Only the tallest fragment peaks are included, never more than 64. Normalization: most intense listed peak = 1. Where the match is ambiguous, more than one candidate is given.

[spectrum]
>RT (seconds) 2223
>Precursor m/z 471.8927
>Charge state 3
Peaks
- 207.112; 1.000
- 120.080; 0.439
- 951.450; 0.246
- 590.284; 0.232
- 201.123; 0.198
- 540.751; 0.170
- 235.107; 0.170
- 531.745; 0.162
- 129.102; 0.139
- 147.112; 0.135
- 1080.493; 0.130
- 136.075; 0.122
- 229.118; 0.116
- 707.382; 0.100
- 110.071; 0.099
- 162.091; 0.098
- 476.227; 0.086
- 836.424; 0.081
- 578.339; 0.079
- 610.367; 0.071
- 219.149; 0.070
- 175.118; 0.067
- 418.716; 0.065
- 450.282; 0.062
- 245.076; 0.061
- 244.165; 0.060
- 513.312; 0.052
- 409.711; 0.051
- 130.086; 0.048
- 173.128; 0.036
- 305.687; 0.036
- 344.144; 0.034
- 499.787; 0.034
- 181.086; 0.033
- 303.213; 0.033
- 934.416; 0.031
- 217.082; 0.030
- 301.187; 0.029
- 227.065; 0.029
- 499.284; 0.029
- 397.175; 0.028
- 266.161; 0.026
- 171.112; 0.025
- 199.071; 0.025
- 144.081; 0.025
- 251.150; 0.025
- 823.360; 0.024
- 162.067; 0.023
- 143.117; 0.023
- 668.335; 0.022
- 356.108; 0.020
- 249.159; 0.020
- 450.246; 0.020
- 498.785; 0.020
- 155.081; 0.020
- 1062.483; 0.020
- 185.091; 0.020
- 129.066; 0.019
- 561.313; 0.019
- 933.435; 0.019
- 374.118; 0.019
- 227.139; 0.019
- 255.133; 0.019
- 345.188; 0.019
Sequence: SFVEDEEQFRK
P(correct): 99%
Modified residues: none
Chemical formula: C62H92N16O22
Theoretical neutral mass: 1412.6572 Da
Error: -0.7 ppm
Cleavages seen: 9 of 10
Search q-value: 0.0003
Labelled peaks: y1 = 147.112; y2 = 303.213; y3 = 450.282; y4 = 578.339; y5 = 707.382; y6 = 836.424; y6^2 = 418.716; y7 = 951.450; y7^2 = 476.227; y8 = 1080.493; y8^2 = 540.751; y9^2 = 590.284; b2 = 235.107; y1-H2O = 129.102; y1-NH3 = 130.086; y4-NH3 = 561.313; y5-H2O^2 = 345.188; y6-H2O^2 = 409.711; y7-H2O = 933.435; y7-NH3 = 934.416; y8-H2O = 1062.483; y8-H2O^2 = 531.745; a2 = 207.112; internal VE-CO = 201.123; internal ED-CO = 217.082; internal ED-H2O = 227.065; internal VE = 229.118; internal ED = 245.076; internal VED = 344.144; internal EDE-H2O = 356.108; internal EDE = 374.118; imm F = 120.080

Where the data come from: The sample: organism: Brassica napus; material: rapeseed protein isolate; extract: alkaline extraction, acid precipitation, soluble at pH 7.2, ultrafiltration 3 kDa. Proteins were proteolysed with trypsin. Measured on Orbitrap Exploris 480 (HCD).